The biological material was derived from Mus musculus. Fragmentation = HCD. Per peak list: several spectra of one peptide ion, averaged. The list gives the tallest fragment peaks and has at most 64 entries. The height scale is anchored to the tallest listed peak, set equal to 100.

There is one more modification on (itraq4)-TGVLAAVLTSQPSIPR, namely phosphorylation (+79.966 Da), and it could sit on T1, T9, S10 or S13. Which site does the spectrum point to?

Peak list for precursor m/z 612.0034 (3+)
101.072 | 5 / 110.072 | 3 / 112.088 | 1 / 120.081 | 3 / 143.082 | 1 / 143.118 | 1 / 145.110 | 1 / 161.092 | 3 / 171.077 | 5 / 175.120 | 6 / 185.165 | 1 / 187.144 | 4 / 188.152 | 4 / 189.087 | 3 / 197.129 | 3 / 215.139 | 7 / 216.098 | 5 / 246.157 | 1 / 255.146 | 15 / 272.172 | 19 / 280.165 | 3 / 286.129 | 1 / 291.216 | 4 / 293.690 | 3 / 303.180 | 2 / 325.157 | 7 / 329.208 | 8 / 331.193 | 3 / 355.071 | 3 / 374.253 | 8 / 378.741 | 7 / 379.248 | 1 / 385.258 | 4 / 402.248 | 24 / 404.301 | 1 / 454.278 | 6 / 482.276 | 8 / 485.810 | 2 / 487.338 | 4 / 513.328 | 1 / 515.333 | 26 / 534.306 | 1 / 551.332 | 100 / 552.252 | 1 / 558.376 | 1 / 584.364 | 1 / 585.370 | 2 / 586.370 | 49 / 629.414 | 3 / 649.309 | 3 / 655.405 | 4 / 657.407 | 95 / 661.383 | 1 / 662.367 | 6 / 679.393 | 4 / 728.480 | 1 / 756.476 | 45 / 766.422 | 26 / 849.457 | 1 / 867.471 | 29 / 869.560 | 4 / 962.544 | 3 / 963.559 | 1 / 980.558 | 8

The fragment evidence, y5++ at 325.157, y4+ at 552.252 and y5+ at 649.309, agrees with S13 but not with S10. Compatible with y5++ at 325.157, y4+ at 552.252 and y5+ at 649.309: S13. Not compatible: T9. What is seen for b5+ at 586.370, b6+ at 657.407 and b7+ at 756.476 fits S13 and does not fit T1. S13 carries the modification: (itraq4)-TGVLAAVLTSQPS(ph)IPR.

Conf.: almost certain, 99%
What each peak is:
175.120 → y1+
272.172 → y2+
385.258 → y3+
552.252 → y4+
649.309 → y5+
325.157 → y5++
766.422 → y14++
246.157 → b1+
303.180 → b2+
402.248 → b3+
515.333 → b4+
586.370 → b5+
657.407 → b6+
756.476 → b7+
869.560 → b8+
255.146 → y2-NH3+
454.278 → y4-H3PO4+
551.332 → y5-H3PO4+
679.393 → y6-H3PO4+
867.471 → y8-H3PO4+
980.558 → y9-H3PO4+
374.253 → a3+
487.338 → a4+
558.376 → a5+
629.414 → a6+
728.480 → a7+
143.082 → internal-AA
161.092 → internal-TS-CO
171.077 → internal-TS-H2O
187.144 → internal-LT-CO
189.087 → internal-TS
197.129 → internal-LT-H2O
215.139 → internal-LT
216.098 → internal-SQ
101.072 → imm(Q)
112.088 → imm(R-NH3)
145.110 → cleaved tag